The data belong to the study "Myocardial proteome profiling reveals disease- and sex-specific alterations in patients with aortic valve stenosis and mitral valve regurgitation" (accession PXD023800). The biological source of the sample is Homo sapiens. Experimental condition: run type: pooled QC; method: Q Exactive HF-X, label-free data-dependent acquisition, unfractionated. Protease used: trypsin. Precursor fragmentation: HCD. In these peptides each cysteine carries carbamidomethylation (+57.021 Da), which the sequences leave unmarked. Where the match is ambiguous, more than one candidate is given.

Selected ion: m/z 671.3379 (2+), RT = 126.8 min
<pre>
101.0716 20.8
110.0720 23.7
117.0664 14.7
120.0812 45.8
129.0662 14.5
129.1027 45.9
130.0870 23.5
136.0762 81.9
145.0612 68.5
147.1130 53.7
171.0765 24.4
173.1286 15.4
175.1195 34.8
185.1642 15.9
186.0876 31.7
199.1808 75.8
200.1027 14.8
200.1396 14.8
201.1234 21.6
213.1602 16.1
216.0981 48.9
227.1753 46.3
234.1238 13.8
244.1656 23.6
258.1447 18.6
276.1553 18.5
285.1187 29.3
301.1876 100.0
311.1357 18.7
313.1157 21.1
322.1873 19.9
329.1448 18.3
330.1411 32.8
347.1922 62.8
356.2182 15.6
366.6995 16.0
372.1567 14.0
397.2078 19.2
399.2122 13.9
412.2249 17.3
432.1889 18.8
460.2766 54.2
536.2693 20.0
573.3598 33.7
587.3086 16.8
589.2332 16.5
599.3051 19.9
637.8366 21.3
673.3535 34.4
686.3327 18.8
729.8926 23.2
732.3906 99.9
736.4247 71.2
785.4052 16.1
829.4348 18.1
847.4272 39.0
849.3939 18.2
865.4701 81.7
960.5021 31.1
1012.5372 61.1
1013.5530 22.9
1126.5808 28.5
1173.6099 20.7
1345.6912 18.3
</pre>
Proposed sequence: SGANFEYIIAEK
Certainty: 99%
Mods: none; Elemental formula: C61H92N14O20; Error: +0.0 ppm; Matched intensity: 52%; Bond coverage: 10 of 11; Protein match: Enoyl-CoA hydratase, mitochondrial (ECHS1, P30084); Position in protein: 29-40; Protein's organism: Homo sapiens; Cleavage: one end was not made by the enzyme; Order not shown by the fragments: S1-G2
Peak annotations:
y1+ +K 147.1130
y2+ +E 276.1553
y3+ +A 347.1922
y4+ +I 460.2766
y5+ +I 573.3598
y6+ +Y 736.4247
y7+ +E 865.4701
y8+ +F 1012.5372
y9+ +N 1126.5808
b2+ +SG 145.0612
b3+ +A 216.0981
b4+ +N 330.1411
y1-H2O+ 129.1027
y1-NH3+ 130.0870
y2-H2O+ 258.1447
b4-NH3+ 313.1157
a2+ 117.0664
GA-CO internal 101.0716
GA internal 129.0662
AN internal 186.0876
II-CO internal 199.1808
II internal 227.1753
imm. F 120.0812
imm. Y 136.0762